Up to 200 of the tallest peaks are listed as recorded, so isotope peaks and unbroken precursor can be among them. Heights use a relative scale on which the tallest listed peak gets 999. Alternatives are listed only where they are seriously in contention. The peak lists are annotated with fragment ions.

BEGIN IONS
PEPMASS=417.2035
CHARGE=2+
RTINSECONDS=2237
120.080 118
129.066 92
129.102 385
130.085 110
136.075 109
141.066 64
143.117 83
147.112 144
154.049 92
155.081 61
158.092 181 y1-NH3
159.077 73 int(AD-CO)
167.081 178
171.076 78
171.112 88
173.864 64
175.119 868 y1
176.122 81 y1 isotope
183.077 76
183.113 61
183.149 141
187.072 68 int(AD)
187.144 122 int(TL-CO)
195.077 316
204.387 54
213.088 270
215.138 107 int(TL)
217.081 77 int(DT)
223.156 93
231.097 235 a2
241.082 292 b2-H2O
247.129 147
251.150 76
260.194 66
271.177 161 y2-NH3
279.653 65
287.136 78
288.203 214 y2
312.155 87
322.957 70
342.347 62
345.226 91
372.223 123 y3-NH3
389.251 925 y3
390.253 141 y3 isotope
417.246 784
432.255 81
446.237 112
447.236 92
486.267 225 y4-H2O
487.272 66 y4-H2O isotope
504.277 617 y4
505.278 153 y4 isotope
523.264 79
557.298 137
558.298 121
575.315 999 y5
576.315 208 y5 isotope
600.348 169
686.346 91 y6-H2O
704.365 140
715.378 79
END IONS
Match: EEADTLR
Estimated confidence: almost certain, 99%
PTMs: none
Share of listed intensity explained: 54%
Backbone bonds with an ion: 5 of 6
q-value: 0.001
From protein: Mitotic spindle assembly checkpoint protein MAD1 (MAD1L1, Q9Y6D9)
Residues: 496-502
Protein's organism: Homo sapiens
Precursor neutral mass: 832.392 Da

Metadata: Sample origin: Homo sapiens. Sample details: strain: HEK293T; material: cells; genotype: 3x-FLAG empty vector; treatment: anti-FLAG pull-down; extract: anti-FLAG immunoprecipitation. The peptides come from proteins digested with trypsin. Data were collected with HCD fragmentation on Orbitrap Fusion.